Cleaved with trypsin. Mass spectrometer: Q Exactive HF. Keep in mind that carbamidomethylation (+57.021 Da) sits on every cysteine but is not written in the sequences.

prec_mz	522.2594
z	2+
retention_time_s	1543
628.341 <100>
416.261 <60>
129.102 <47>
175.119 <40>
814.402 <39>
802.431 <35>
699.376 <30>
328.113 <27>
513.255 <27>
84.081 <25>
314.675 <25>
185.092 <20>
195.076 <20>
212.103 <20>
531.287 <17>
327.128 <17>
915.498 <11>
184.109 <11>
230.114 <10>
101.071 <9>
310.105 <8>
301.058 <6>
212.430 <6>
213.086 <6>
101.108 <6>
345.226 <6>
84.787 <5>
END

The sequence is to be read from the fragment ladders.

Precursor m/z = 522.2594, charge = 2+, neutral mass = 1042.504 Da.

y fragments, read from the C-terminus, starting with one water and one proton (19.018):
y1 175.119: +156.101 = R
y3 345.226: +170.107 = a mass that would fit A + V, or G + L/I
y4 416.261: +71.035 = A
y5 531.287: +115.026 = D
y6 628.341: +97.054 = P
y7 699.376: +71.035 = A
y8 814.402: +115.026 = D
Whole peptide (MH+) minus the last y ion: 229.11 = a mass that would fit Q + T

Partial sequence: (229.11 Da)DAPDA(170.107 Da)R.

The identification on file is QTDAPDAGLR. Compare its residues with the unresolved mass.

Gap 229.11 -> QT (229.106)
Gap 170.107 -> GL (170.106)
The whole peptide comes to 1042.504 Da, against 1042.504 measured.

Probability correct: 0.99
What each peak is: 628.341 is y6 | 416.261 is y4 | 175.119 is y1 | 814.402 is y8 | 699.376 is y7 | 328.113 is b3-NH3 | 513.255 is parent-H2O++ | 314.675 is y6++ | 212.103 is b2-H2O | 531.287 is y5 | 327.128 is b3-H2O | 230.114 is b2 | 101.071 is a1 | 213.086 is b2-NH3 | 345.226 is y3